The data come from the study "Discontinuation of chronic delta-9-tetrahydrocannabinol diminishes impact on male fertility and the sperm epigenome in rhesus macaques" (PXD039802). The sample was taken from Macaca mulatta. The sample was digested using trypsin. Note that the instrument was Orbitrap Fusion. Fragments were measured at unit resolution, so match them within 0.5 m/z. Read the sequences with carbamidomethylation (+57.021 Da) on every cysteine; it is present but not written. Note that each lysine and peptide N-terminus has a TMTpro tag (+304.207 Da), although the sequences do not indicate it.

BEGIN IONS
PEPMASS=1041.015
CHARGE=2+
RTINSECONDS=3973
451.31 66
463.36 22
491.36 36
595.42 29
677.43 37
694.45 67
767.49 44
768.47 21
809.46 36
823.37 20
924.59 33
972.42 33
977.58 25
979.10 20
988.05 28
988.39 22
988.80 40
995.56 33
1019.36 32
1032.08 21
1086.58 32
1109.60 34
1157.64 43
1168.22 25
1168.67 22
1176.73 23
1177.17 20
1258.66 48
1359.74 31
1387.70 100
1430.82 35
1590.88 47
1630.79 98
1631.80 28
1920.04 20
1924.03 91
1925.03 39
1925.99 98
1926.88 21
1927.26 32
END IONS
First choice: WCATTANYDQDK
Reliability: confident
Alternatives: -
Mods: only the fixed ones | Chemical formula: C78[13C]14H139N19[15N]4O29S | Intensity explained: 60% | Bond coverage: 10 of 11 | Taxon: Macaca mulatta | Observed mass: 2080.015 Da
Interpreted peaks: 451.31 -> y1+, 463.36 -> a1+, 491.36 -> b1+, 677.43 -> y3-NH3+, 694.45 -> y3+ or a3+, 809.46 -> y4+, 823.37 -> b4+, 924.59 -> b5+, 972.42 -> y5+, 977.58 -> b6-H2O+, 995.56 -> b6+, 1032.08 -> prec-H2O++, 1086.58 -> y6+, 1109.60 -> b7+, 1157.64 -> y7+, 1258.66 -> y8+, 1359.74 -> y9+, 1387.70 -> b9+, 1430.82 -> y10+, 1590.88 -> y11+, 1630.79 -> b11+, 1631.80 -> b11+ iso1